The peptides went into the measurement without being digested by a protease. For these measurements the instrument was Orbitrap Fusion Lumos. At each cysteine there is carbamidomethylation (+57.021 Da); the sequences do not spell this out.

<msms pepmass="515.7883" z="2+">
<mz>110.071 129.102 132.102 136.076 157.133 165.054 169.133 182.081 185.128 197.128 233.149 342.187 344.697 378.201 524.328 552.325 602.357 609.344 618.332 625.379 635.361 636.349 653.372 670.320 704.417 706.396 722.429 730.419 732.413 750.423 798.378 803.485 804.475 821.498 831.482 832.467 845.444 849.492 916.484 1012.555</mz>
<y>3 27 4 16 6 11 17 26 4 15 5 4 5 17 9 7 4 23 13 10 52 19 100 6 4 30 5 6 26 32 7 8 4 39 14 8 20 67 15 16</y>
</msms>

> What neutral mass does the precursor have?
1029.562 Da, which is the difference m/z − 1.00728 multiplied by 2.

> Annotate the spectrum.
* 182.081 = y1+
* 378.201 = y3+
* 342.187 = b3+
* 552.325 = b5+
* 653.372 = b6+
* 750.423 = b7+
* 849.492 = b8+
* 635.361 = b6-H2O+
* 636.349 = b6-NH3+
* 732.413 = b7-H2O+
* 831.482 = b8-H2O+
* 832.467 = b8-NH3+
* 524.328 = a5+
* 625.379 = a6+
* 722.429 = a7+
* 821.498 = a8+
* 169.133 = PV-CO internal
* 197.128 = PV internal
* 136.076 = Y immonium

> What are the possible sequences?
QGRPITPVY
ID confidence: very high
Other contenders: none

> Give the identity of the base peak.
Ion: b6+. m/z: 653.372. Corresponds to the first 6 residues (QGRPIT), charge 1+.

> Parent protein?
RNA-binding protein 47 (RBM47, A0AV96, Homo sapiens), residues 514 to 522.

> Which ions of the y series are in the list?
y1 and y3.

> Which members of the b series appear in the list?
b3, b5, b6, b7 and b8.